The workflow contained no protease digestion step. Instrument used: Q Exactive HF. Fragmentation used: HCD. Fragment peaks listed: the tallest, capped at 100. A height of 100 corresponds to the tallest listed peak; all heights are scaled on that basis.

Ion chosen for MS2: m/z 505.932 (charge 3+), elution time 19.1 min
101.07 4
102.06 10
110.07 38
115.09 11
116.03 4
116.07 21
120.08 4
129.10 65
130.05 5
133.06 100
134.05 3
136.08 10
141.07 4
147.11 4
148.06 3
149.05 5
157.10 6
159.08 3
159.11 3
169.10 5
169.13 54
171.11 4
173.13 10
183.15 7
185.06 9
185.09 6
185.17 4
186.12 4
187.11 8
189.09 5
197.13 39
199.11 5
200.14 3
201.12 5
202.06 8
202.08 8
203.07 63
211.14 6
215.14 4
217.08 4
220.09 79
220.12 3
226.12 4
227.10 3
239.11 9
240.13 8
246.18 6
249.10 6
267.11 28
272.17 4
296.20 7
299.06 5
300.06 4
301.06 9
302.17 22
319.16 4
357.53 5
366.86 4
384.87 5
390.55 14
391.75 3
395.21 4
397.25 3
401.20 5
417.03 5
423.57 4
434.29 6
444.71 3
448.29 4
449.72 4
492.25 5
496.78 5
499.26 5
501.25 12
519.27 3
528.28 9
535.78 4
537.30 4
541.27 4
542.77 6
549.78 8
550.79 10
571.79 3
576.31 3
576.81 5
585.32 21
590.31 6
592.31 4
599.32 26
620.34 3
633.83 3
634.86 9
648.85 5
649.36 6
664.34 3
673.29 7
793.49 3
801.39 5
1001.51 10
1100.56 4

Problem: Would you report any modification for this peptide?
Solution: No, none to report.

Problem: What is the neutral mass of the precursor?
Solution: The calculation (m/z − 1.00728) × 3 returns 1514.774 Da.

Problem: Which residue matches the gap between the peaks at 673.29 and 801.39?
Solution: A difference of 128.10 is observed; it matches lysine (K), residue mass 128.09.

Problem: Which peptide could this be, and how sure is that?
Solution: {"HEKYDKSLPVVSN": 0.99}

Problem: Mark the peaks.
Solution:
102.06	Imm-E
110.07	Imm-H
116.03	y1-NH3+
133.06	y1+
136.08	Imm-Y
159.11	internal VS-CO
169.10	internal VS-H2O
169.13	internal PV-CO
173.13	internal SL-CO
183.15	internal LP-CO
187.11	internal VS
197.13	internal PV
201.12	internal SL
202.08	y2-H2O+
203.07	y2-NH3+
211.14	internal LP
220.09	y2+
239.11	a2+
249.10	b2-H2O+
267.11	b2+
296.20	internal PVV
319.16	y3+
395.21	b3+
401.20	b6++
444.71	b7++
492.25	b8-H2O++
501.25	b8++
541.27	b9-NH3++
549.78	b9++
590.31	b10-H2O++
599.32	b10++
648.85	b11++
649.36	b11++ isotope
673.29	b5+
801.39	b6+
1001.51	b8+